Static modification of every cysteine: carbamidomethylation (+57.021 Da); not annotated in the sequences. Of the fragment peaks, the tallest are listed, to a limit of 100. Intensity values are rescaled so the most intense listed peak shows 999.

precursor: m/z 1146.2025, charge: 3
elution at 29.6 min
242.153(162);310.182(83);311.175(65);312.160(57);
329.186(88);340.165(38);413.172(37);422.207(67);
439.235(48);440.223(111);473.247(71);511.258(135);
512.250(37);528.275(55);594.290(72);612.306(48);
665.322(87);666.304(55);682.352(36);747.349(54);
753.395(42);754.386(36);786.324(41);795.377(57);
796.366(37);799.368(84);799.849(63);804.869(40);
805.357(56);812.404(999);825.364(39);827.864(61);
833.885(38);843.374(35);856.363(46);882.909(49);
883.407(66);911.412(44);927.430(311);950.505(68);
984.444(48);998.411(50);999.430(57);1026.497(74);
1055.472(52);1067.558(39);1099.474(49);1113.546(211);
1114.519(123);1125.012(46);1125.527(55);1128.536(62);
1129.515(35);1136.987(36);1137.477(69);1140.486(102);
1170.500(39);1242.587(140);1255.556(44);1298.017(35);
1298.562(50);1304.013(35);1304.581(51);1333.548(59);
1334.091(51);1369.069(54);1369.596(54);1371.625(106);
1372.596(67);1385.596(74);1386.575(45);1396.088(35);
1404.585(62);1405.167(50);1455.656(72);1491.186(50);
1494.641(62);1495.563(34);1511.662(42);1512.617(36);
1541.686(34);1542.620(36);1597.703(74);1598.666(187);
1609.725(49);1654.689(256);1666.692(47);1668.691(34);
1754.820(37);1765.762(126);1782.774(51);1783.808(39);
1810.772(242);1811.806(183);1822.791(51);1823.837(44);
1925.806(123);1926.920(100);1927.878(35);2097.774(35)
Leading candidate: QLSQATAAATNHTTDN[Deamidated]GVGPEEESVDPNQYYK
Match probability: 0.65
Other contenders: QLSQATAAATN[Deamidated]HTTDNGVGPEEESVDPNQYYK, probability 0.15; something else, probability 0.20
These differ only in where the modification sits.
Neutral mass: 3435.586 Da
Annotation under the best match: 242.153 = b_2; 310.182 = y_2; 311.175 = b_3-18; 312.160 = b_3-17; 329.186 = b_3; 340.165 = internal-HTT; 413.172 = internal-GPEE; 439.235 = b_4-18; 440.223 = b_4-17; 473.247 = y_3; 511.258 = b_5-17; 528.275 = b_5; 612.306 = b_6-17; 682.352 = b_7-18; 747.349 = b_15-18^2+; 753.395 = b_8-18; 754.386 = b_8-17; 795.377 = y_6-17; 799.368 = y_13^2+; 804.869 = b_16-18^2+; 805.357 = b_16-17^2+; 812.404 = y_6; 827.864 = y_14^2+; 833.885 = b_17-17^2+; 882.909 = b_18-18^2+; 883.407 = b_18-17^2+; 911.412 = b_19-18^2+; 927.430 = y_7; 1026.497 = y_8; 1113.546 = y_9; 1242.587 = y_10; 1255.556 = b_25^2+; 1304.581 = b_26-17^2+; 1371.625 = y_11; 1396.088 = y_26-17^2+; 1597.703 = y_13; 1609.725 = b_16-17; 1822.791 = b_19-17; 1925.806 = y_17

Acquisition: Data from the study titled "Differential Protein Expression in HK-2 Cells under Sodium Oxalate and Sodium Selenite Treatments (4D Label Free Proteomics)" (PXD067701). Origin (species): Homo sapiens. Conditions of this sample: strain: HK-2; material: cells; treatment: sodium oxalate. The protease here was trypsin. MS/MS on Q Exactive, fragmentation by HCD.